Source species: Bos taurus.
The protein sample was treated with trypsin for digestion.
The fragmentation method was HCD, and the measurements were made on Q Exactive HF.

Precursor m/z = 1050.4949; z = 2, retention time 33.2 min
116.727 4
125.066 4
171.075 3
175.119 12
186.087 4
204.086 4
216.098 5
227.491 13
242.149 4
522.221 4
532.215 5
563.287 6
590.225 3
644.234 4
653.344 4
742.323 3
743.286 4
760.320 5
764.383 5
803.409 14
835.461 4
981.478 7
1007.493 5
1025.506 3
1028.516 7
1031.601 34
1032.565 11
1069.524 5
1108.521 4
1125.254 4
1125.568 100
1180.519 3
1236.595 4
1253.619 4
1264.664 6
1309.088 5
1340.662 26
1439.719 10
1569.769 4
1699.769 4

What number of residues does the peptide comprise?
It has 19 residues.

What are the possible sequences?
* ANTNMEVSQPPQPALEMSR (confidence 0.99)

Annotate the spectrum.
y1+ 175.12, y7+ 803.41, y9+ 1028.52, y10+ 1125.57, y10++ 563.29, y11+ 1253.62, y12+ 1340.66, y13+ 1439.72, b2+ 186.09, b5+ 532.22, b7+ 760.32, y11-NH3+ 1236.60, b6-NH3+ 644.23, b7-H2O+ 742.32, int NT 216.10